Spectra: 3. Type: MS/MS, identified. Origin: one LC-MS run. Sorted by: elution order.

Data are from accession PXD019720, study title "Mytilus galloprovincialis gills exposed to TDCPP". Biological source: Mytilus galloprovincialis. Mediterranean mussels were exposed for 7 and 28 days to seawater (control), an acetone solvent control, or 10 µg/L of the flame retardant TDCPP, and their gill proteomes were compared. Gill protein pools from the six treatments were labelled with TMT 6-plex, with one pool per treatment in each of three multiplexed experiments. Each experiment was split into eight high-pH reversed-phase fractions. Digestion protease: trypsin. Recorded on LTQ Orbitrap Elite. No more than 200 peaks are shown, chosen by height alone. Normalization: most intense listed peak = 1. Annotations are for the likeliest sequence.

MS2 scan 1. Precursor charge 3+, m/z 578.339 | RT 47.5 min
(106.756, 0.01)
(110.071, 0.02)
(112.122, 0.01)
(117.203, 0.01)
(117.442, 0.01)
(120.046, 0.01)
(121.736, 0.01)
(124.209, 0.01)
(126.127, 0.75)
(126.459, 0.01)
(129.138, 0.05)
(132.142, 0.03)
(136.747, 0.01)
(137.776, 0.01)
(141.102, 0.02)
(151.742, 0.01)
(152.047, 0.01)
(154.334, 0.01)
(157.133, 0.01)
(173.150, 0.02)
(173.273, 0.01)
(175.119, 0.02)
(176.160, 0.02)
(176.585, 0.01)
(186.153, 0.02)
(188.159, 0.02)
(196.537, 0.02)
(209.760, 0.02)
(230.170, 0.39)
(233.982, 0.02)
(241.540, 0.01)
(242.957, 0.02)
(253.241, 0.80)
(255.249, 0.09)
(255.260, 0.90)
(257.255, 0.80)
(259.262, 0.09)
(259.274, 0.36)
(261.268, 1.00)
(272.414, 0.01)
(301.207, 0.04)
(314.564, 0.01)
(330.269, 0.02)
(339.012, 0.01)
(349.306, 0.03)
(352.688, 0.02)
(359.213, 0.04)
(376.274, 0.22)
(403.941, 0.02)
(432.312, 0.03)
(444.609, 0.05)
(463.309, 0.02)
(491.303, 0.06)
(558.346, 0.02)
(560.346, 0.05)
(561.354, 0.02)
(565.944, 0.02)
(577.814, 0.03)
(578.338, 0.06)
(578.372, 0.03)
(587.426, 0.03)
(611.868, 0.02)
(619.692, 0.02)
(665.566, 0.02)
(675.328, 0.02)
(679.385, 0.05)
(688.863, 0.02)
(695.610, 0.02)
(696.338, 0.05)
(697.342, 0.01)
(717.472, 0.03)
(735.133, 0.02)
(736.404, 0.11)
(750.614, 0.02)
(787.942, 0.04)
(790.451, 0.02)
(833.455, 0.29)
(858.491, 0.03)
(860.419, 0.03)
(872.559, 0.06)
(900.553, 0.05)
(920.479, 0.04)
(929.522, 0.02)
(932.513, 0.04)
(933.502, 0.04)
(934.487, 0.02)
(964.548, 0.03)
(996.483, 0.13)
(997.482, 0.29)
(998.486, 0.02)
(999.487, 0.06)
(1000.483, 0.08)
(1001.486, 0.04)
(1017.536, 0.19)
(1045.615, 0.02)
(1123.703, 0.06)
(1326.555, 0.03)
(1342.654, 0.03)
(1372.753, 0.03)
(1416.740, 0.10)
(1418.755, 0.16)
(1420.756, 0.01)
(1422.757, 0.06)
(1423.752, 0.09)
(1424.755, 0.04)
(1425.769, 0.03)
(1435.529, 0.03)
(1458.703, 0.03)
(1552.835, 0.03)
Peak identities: 376.274 (y1), 491.303 (y2), 679.385 (y4), 736.404 (y5), 833.455 (y6), 920.479 (y7), 1017.536 (y8), 587.426 (b1), 900.553 (b4), 872.559 (a4), 578.338 (precursor^3+), 230.170 (tag ion), 126.127 (tag reporter), 129.138 (tag reporter)
Suggested sequence: (+229.16)-K(+229.16)EPSPGTSDK(+229.16) (90%)
Mods: a TMT 6/10/11-plex tag on the N-terminus, a TMT 6/10/11-plex tag on K1 and a TMT 6/10/11-plex tag on K10 | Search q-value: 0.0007 | Protein's organism: Mytilus galloprovincialis | Neutral mass: 1731.995 Da

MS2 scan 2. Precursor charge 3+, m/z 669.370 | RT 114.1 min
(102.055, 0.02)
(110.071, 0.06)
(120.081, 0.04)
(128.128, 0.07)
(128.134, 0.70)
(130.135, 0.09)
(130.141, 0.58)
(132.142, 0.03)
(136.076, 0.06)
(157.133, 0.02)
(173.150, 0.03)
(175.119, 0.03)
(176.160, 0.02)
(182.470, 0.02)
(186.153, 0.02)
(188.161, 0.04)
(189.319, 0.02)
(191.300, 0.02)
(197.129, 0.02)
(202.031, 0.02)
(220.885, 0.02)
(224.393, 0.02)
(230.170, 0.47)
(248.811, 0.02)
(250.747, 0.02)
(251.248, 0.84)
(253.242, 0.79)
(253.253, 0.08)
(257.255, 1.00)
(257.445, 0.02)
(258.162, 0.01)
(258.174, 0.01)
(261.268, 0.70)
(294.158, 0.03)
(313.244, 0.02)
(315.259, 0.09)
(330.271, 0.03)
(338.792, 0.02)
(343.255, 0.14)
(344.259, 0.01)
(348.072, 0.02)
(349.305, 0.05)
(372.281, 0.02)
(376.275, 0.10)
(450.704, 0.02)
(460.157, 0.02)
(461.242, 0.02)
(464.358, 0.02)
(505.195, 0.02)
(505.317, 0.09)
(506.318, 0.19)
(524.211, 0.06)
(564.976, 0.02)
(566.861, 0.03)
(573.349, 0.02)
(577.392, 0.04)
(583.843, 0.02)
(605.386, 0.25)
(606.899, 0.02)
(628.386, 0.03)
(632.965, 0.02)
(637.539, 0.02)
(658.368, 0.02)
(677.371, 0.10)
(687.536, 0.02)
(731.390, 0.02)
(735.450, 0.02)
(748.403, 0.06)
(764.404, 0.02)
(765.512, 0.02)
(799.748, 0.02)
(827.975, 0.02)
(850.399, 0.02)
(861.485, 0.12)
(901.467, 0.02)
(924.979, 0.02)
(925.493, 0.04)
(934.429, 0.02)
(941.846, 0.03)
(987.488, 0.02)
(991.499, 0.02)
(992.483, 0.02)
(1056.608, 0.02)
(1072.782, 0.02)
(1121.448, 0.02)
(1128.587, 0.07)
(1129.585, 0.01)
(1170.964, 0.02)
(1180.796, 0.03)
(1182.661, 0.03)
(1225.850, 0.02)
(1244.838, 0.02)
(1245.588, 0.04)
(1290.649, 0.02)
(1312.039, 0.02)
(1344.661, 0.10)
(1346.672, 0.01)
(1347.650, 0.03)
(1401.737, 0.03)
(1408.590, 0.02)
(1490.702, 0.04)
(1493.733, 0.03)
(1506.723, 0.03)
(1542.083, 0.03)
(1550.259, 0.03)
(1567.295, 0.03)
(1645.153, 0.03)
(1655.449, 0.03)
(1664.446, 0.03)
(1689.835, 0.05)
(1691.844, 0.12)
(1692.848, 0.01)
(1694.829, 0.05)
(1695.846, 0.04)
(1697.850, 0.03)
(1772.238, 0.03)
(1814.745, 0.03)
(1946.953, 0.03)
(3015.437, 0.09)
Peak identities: 376.275 (y1), 505.317 (y2), 677.371 (y4), 748.403 (y5), 861.485 (y6), 343.255 (b1), 506.318 (b2), 605.386 (b3), 1128.587 (b8-NH3), 315.259 (a1), 577.392 (a3), 102.055 (Imm-E), 136.076 (Imm-Y), 230.170 (tag ion), 128.128 (tag reporter), 128.134 (tag reporter), 130.135 (tag reporter), 130.141 (tag reporter), 344.259 (b1 isotope), 1129.585 (b8-NH3 isotope)
Suggested sequence: (+229.16)-LYVPGRDDLAGDEK(+229.16) (99%)
Mods: a TMT 6/10/11-plex tag on the N-terminus and a TMT 6/10/11-plex tag on K14 | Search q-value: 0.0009 | Neutral mass: 2005.088 Da

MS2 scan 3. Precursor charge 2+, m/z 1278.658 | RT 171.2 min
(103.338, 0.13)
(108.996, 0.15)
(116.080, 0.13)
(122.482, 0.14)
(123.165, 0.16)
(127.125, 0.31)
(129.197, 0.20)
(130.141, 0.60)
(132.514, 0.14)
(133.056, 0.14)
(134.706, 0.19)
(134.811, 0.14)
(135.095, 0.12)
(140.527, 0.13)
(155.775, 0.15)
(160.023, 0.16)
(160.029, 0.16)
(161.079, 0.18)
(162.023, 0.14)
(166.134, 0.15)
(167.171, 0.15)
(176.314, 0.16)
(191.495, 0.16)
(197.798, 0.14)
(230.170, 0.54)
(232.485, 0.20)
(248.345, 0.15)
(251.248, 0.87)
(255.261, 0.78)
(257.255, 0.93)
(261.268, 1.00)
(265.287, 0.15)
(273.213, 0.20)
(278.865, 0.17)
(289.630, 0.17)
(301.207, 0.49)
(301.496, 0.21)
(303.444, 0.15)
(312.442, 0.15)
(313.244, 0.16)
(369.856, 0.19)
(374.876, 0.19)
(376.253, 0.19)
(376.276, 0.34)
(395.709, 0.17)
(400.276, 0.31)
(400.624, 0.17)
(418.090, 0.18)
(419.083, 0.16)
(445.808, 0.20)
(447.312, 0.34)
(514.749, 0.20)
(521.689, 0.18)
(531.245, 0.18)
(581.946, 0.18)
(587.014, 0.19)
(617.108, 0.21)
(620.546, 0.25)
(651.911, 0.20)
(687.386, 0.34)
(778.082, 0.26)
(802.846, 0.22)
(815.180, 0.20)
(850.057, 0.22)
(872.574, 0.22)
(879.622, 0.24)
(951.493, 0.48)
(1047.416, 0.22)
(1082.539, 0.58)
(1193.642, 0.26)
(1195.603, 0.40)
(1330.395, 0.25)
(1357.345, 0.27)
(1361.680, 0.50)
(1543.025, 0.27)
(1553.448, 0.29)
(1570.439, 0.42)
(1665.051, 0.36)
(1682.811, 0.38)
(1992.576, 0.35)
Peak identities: 376.276 (y1), 447.312 (y2), 1361.680 (y9), 301.207 (b1), 400.276 (b2), 687.386 (b5), 951.493 (b7), 1082.539 (b8), 273.213 (a1), 230.170 (tag ion), 127.125 (tag reporter), 130.141 (tag reporter)
Suggested sequence: (+229.16)-AVTGETYMLNQDEELWAK(+229.16) (90%)
Mods: a TMT 6/10/11-plex tag on the N-terminus and a TMT 6/10/11-plex tag on K18 | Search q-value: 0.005 | Protein's organism: Mytilus galloprovincialis | Neutral mass: 2555.301 Da